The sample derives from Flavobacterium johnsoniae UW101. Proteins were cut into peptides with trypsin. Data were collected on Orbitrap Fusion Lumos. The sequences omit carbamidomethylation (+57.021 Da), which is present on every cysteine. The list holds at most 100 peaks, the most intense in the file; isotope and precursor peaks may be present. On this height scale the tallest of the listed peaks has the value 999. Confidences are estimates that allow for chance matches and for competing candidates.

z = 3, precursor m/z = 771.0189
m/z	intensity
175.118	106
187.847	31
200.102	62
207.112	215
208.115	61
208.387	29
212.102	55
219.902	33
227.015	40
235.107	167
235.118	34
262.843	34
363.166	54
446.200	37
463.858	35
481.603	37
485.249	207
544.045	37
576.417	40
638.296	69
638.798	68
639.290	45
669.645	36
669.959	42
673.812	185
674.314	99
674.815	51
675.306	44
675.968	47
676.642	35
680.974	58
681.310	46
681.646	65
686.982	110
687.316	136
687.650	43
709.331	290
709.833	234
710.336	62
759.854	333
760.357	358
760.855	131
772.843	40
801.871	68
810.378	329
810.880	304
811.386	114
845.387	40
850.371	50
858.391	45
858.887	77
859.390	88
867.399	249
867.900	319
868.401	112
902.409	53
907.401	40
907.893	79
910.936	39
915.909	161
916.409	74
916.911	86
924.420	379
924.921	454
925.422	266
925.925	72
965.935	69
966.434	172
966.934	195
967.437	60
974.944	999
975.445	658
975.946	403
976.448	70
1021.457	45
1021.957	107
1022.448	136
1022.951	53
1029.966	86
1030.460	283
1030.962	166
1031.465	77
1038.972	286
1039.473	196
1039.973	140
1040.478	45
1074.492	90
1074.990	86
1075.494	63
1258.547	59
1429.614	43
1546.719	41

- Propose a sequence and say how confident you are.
  YAQTNNTTAANNQYRDYFR
Assignment confidence: secure, 99%

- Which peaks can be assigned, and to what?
  175.12 [y1], 200.10 [int. AQ], 207.11 [a2], 208.12 [a2 isotope], 235.11 [b2], 363.17 [b3], 446.20 [b4-H2O], 485.25 [y3], 638.30 [y9++], 638.80 [y9++ isotope], 673.81 [y10++], 674.31 [y10++ isotope], 674.82 [y10++ 2nd isotope], 709.33 [y11++], 709.83 [y11++ isotope], 710.34 [y11++ 2nd isotope], 759.85 [y12++], 760.36 [y12++ isotope], 760.86 [y12++ 2nd isotope], 801.87 [y13-NH3++], 810.38 [y13++], 810.88 [y13++ isotope], 811.39 [y13++ 2nd isotope], 858.39 [y14-H2O++], 858.89 [y14-NH3++], 859.39 [y14-NH3++ isotope], 867.40 [y14++], 867.90 [y14++ isotope], 868.40 [y14++ 2nd isotope], 902.41 [y6-NH3], 915.91 [y15-NH3++], 916.41 [y15-NH3++ isotope], 916.91 [y15-NH3++ 2nd isotope], 924.42 [y15++], 924.92 [y15++ isotope], 925.42 [y15++ 2nd isotope], 925.93 [y15++ 3rd isotope], 965.94 [y16-H2O++], 966.43 [y16-NH3++], 966.93 [y16-NH3++ isotope], 967.44 [y16-NH3++ 2nd isotope], 974.94 [y16++], 975.45 [y16++ isotope], 975.95 [y16++ 2nd isotope], 976.45 [y16++ 3rd isotope], 1029.97 [y17-H2O++], 1030.46 [y7-NH3], 1031.47 [y7-NH3 isotope], 1038.97 [y17++], 1039.47 [y17++ isotope], 1039.97 [y17++ 2nd isotope], 1040.48 [y17++ 3rd isotope], 1074.49 [y18++], 1074.99 [y18++ isotope], 1075.49 [y18++ 2nd isotope], 1258.55 [y9-NH3]

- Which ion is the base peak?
  The peak at m/z 974.944 comes from y16++, that is, the last 16 residues (TNNTTAANNQYRDYFR), charge 2+.

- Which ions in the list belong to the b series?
  b2 and b3.

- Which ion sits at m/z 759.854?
  Peak m/z 759.854 -> y12++: the last 12 residues (TAANNQYRDYFR), charge 2+.